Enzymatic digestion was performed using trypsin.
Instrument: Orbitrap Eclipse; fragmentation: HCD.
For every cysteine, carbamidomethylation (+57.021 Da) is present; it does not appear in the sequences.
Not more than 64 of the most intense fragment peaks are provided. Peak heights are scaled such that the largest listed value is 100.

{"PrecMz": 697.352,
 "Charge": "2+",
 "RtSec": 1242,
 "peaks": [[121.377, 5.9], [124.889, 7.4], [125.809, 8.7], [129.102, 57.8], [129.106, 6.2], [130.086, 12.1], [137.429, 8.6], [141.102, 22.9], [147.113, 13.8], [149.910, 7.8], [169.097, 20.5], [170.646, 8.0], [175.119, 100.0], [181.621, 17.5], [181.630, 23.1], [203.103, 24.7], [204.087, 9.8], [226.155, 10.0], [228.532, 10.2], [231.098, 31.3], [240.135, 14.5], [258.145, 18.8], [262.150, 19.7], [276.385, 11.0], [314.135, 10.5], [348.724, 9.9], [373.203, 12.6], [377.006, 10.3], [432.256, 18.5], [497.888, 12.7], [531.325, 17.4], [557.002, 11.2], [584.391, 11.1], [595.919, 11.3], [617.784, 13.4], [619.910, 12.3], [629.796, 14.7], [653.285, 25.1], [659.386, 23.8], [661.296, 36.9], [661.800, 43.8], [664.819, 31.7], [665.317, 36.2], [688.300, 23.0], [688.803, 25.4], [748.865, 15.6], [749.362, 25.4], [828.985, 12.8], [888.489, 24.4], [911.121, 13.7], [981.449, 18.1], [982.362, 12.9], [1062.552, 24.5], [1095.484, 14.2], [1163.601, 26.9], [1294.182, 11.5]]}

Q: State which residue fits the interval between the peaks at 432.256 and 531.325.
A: The difference is 99.069, which corresponds to valine (V), residue mass 99.068.

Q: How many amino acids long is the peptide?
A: Residue count: 13.

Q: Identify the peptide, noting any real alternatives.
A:
#1 TETSSTQQVAVSR (high, 99%)

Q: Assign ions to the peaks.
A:
175.119,y1
231.098,b2
1163.601,y11
203.103,a2
1062.552,y10
888.489,y8
659.386,y6
262.150,y2
258.145,AVS internal
432.256,y4
531.325,y5
240.135,AVS-H2O internal
314.135,b3-H2O

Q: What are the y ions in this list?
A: y1, y2, y4, y5, y6, y8, y10 and y11.

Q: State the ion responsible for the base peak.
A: m/z 175.119 is y1: the last residue (R), charge 1+.

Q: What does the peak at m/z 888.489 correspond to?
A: m/z 888.489 represents y8, namely the last 8 residues (TQQVAVSR), charge 1+.

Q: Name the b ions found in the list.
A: b2.